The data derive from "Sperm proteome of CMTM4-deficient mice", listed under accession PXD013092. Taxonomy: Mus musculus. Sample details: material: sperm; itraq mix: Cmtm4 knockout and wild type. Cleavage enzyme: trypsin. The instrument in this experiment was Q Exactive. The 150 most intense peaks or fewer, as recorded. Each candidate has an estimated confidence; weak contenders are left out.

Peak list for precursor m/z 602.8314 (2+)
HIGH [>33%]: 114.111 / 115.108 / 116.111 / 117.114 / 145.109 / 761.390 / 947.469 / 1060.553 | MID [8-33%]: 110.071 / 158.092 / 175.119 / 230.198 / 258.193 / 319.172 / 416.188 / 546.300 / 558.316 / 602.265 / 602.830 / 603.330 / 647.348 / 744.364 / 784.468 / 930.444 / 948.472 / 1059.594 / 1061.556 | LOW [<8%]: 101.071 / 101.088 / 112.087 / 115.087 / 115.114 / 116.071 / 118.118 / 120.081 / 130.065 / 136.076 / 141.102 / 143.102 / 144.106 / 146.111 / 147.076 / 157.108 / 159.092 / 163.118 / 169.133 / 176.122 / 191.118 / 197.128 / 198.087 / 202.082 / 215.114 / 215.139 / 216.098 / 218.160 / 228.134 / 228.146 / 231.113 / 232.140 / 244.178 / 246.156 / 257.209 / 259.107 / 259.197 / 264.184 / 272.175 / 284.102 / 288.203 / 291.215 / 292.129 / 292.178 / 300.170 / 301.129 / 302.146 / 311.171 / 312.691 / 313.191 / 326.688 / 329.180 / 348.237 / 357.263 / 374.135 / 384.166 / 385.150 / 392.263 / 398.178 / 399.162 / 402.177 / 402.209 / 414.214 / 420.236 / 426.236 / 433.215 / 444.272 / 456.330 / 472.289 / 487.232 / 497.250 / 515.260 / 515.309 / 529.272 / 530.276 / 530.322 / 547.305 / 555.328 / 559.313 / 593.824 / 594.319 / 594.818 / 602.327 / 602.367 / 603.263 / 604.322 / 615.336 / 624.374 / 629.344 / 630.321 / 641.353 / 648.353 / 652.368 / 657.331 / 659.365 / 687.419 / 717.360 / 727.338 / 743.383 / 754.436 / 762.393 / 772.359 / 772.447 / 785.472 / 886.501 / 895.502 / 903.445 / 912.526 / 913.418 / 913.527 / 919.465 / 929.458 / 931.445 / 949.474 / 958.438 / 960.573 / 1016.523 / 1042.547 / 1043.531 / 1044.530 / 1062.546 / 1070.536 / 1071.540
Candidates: {"(+144.10)-IWNTLNSGR": "99%"}
Error: +0.0 ppm | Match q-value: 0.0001 | Specificity: one end was not made by the enzyme | Residues the ladder does not order: none
Peak identities: 112.087: immonium R-NH3, 114.111: tag reporter, 115.108: tag reporter, 115.114: tag reporter, 116.111: tag reporter, 117.114: tag reporter, 118.118: tag reporter M+1, 145.109: cleaved tag, 146.111: cleaved tag M+1, 157.108: y1-H2O, 158.092: y1-NH3, 159.092: immonium W, 175.119: y1, 176.122: y1 M+1, 197.128: internal TL-H2O, 198.087: internal NT-H2O, 202.082: internal NS, 215.114: y2-NH3, 215.139: internal TL, 216.098: internal NT, 228.134: internal LN, 230.198: a1, 232.140: y2, 258.193: b1, 259.197: b1 M+1, 301.129: internal WN, 302.146: y3-NH3, 311.171: internal NTL-H2O, 319.172: y3, 329.180: internal NTL, 384.166: internal WNT-H2O, 402.177: internal WNT, 416.188: y4-NH3, 433.215: y4, 444.272: b2, 515.260: internal WNTL, 529.272: y5-NH3, 530.322: a3, 546.300: y5, 547.305: y5 M+1, 558.316: b3, 593.824: precursor-H2O++, 594.319: precursor-NH3++, 594.818: precursor-NH3++ M+1, 602.830: precursor++, 603.330: precursor++ M+1, 630.321: y6-NH3, 641.353: b4-H2O, 647.348: y6, 648.353: y6 M+1, 659.365: b4, 743.383: y7-H2O, 744.364: y7-NH3, 754.436: b5-H2O, 761.390: y7, 762.393: y7 M+1, 772.447: b5, 929.458: y8-H2O, 930.444: y8-NH3, 931.445: y8-NH3 M+1, 947.469: y8, 948.472: y8 M+1, 949.474: y8 M+2